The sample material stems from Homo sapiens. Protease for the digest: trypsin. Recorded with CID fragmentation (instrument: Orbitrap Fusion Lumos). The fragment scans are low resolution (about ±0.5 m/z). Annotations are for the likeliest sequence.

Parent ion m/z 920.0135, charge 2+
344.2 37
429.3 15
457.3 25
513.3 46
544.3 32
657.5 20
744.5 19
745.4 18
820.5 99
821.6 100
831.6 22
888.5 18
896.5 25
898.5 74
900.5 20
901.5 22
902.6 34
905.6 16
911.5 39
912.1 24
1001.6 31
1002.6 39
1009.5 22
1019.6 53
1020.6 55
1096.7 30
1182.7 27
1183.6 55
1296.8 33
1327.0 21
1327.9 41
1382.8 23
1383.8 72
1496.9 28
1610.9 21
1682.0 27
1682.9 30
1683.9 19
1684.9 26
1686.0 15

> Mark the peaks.
344.2 = b1; 429.3 = a2; 457.3 = b2; 513.3 = y5; 544.3 = b3; 657.5 = b4; 744.5 = b5; 820.5 = y8; 831.6 = b6; 900.5 = b7-H2O; 901.5 = b7-NH3; 911.5 = prec-H2O 2+; 1001.6 = b8-H2O; 1019.6 = b8; 1182.7 = y12; 1382.8 = y14

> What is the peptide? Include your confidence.
#1 (tmt)-NLSLSSSTPPLPSPGR (99%)